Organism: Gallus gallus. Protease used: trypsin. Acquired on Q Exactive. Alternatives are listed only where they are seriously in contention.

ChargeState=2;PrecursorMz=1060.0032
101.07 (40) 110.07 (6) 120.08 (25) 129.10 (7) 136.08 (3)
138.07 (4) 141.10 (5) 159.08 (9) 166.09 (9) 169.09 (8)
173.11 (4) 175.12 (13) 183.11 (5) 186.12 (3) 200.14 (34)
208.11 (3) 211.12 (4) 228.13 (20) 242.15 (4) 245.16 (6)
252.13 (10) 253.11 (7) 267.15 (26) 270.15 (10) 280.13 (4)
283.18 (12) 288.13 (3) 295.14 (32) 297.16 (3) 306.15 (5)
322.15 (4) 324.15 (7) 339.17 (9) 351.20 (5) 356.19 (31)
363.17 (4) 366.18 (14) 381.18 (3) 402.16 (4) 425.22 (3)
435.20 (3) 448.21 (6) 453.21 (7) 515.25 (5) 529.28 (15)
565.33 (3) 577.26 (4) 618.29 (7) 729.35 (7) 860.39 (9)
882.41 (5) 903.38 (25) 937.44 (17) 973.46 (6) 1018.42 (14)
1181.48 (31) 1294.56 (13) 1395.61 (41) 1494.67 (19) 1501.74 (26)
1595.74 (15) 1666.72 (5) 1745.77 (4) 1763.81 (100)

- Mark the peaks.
  101.07 -> immonium Q | 136.08 -> immonium Y | 175.12 -> y1 | 200.14 -> a2 | 228.13 -> b2 | 242.15 -> LQ internal | 270.15 -> PAT internal | 297.16 -> QPA internal | 339.17 -> b3-NH3 | 356.19 -> b3 | 448.21 -> y4 | 577.26 -> y5 | 882.41 -> y15^2 | 903.38 -> y7 | 937.44 -> y16-H2O^2 | 1018.42 -> y8 | 1181.48 -> y9 | 1294.56 -> y10 | 1395.61 -> y11 | 1494.67 -> y12 | 1763.81 -> y15

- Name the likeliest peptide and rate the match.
  NLQPATVTLYDYYETGDR 99%

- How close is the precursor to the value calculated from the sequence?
  m/z calculated: 1060.0026. Resulting error: +0.6 ppm.

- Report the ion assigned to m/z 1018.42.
  The peak at m/z 1018.42 is assigned to y8, which represents the last 8 residues (DYYETGDR), charge 1+.

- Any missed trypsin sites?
  Zero missed sites.